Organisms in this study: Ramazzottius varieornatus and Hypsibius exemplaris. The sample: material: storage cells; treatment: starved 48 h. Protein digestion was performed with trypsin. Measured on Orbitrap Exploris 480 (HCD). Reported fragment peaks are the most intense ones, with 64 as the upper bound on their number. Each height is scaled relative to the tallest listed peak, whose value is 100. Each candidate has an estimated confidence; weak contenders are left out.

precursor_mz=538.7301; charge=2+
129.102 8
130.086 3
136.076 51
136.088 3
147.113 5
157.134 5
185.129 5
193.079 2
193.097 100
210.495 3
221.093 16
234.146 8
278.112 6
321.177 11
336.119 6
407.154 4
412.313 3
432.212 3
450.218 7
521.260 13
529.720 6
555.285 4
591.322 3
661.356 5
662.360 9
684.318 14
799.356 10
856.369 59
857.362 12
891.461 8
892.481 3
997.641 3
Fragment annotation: y1-H2O = 129.102; y1-NH3 = 130.086; imm. Y = 136.076; y1 = 147.113; a2 = 193.097; b2 = 221.093; y2 = 234.146; b3 = 278.112; y3 = 321.177; int YGD = 336.119; y4-H2O = 432.212; y4 = 450.218; y5 = 521.260; p-H2O++ = 529.720; y6 = 684.318; y7 = 799.356; y8 = 856.369
Top hit: GYGDYAESSK (very strong)
Calculated mass: 1075.4458 Da
Precursor mass error: -0.2 ppm
Protein match: Uncharacterized protein (RvY_17139-4, A0A1D1W1J5)
Taxon: Ramazzottius varieornatus